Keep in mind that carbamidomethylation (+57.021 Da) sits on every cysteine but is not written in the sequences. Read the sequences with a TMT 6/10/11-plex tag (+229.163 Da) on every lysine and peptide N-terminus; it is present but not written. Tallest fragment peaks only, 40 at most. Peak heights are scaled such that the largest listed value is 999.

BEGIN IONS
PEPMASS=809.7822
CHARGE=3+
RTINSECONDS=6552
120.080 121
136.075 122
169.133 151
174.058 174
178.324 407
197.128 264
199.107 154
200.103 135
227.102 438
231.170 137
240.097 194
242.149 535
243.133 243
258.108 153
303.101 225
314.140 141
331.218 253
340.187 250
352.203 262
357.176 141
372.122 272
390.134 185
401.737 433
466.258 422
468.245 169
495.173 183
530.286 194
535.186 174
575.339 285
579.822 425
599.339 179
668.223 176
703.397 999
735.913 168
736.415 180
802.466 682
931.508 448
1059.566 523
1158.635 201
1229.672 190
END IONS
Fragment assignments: b4+ 703.397 | b5+ 802.466 | y2-H2O+ 242.149 | b7+ 1059.566 | b6+ 931.508 | b3+ 575.339 | b1+ 331.218 | internal-PEL 340.187 | y2-NH3+ 243.133 | b8+ 1158.635 | b9+ 1229.672 | y5+ 599.339 | internal-PELQ 468.245 | internal-QVE 357.176 | imm(F) 120.080
Best candidate: TPFQVEQVAQLLTGSPELQL
Match confidence: probable
Molecular formula: C107[13C]4H180N25[15N]O34 | Precursor error: -0.5 ppm | Source protein: m7GpppX diphosphatase (DCPS, Q96C86) | Protein positions: 87-106 | Specificity: one end was not made by the enzyme | Residues whose order the peaks leave open: P2-F3, Q10-S15, P16-L20

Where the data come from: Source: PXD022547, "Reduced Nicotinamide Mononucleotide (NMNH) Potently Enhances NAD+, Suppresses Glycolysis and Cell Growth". Species sampled: Homo sapiens. Experimental condition: material: cultured cells. Enzyme: trypsin. Recorded with HCD fragmentation (instrument: Orbitrap Fusion Lumos).